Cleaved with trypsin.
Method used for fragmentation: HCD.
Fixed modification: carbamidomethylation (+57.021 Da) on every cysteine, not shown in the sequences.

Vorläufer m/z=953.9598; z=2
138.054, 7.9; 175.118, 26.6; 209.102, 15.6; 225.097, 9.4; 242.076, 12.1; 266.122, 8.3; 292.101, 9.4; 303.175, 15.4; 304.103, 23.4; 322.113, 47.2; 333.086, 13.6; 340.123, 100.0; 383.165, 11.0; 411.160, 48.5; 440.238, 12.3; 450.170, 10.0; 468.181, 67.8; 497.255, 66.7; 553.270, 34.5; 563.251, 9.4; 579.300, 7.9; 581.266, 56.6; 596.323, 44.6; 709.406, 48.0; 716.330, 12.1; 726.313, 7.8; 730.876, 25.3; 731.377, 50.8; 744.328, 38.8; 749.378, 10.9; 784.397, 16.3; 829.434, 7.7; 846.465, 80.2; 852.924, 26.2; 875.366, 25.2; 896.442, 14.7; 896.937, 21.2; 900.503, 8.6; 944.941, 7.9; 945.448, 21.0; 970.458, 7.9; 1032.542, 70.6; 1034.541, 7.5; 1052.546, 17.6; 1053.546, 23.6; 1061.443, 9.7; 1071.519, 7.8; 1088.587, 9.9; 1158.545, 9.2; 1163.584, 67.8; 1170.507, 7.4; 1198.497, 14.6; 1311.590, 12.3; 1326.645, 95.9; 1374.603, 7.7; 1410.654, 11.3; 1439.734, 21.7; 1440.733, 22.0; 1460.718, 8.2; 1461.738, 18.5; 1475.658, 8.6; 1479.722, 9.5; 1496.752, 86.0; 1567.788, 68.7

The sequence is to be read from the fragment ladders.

The 2+ precursor ion, m/z 953.9598, has neutral mass 1905.905 Da.

y series from the C-terminal end, starting value H2O + H+ (19.018):
y1 175.118: +156.100 = R
y2 303.175: +128.057 = Q
y3 440.238: +137.063 = H
y4 497.255: +57.017 = G
y5 596.323: +99.068 = V
y6 709.406: +113.083 = L/I
y7 846.465: +137.059 = H
y8 1032.542: +186.077 = W
y9 1163.584: +131.042 = M
y10 1326.645: +163.061 = Y
y11 1439.734: +113.089 = L/I
y12 1496.752: +57.018 = G
y13 1567.788: +71.036 = A
Difference between MH+ and the last y ion: 339.12 = an unread stretch

With a proton (1.007) as the starting point, the b ladder from the N-terminus reads:
b 340.123: +339.116 = an unread stretch
b 411.160: +71.037 = A
b 468.181: +57.021 = G
b 581.266: +113.085 = L/I
b 744.328: +163.062 = Y
b 875.366: +131.038 = M
b 1061.443: +186.077 = W
b 1198.497: +137.054 = H
b 1311.590: +113.093 = L/I
b 1410.654: +99.064 = V

From these steps alone: [gap 339.116]AGLYMWHLVGHQR. Mass does not tell L from I, so L stands for either.

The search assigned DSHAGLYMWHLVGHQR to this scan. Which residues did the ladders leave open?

339.116 = DSH (calculated 339.118)
Peptide mass: 1905.906 Da (calculated).

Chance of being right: 99%
Peak identities:
| m/z | ion |
|---|---|
| 175.118 | y(1) |
| 303.175 | y(2) |
| 440.238 | y(3) |
| 497.255 | y(4) |
| 596.323 | y(5) |
| 709.406 | y(6) |
| 846.465 | y(7) |
| 1032.542 | y(8) |
| 1163.584 | y(9) |
| 1326.645 | y(10) |
| 1439.734 | y(11) |
| 1496.752 | y(12) |
| 1567.788 | y(13) |
| 784.397 | y(13)^2 |
| 852.924 | y(14)^2 |
| 896.442 | y(15)^2 |
| 340.123 | b(3) |
| 411.160 | b(4) |
| 468.181 | b(5) |
| 581.266 | b(6) |
| 744.328 | b(7) |
| 875.366 | b(8) |
| 1061.443 | b(9) |
| 1198.497 | b(10) |
| 1311.590 | b(11) |
| 1410.654 | b(12) |
| 579.300 | y(5)-17 |
| 829.434 | y(7)-17 |
| 1479.722 | y(12)-17 |
| 322.113 | b(3)-18 |
| 450.170 | b(5)-18 |
| 563.251 | b(6)-18 |
| 726.313 | b(7)-18 |
| 383.165 | a(4) |
| 553.270 | a(6) |
| 716.330 | a(7) |
| 1170.507 | a(10) |
| 944.941 | parent-18^2 |
| 945.448 | parent-17^2 |
| 209.102 | int(HA) |
| 225.097 | int(SH) |
| 266.122 | int(HQ) |
| 896.937 | y(15)^2 isotope |
| 1440.733 | y(11) isotope |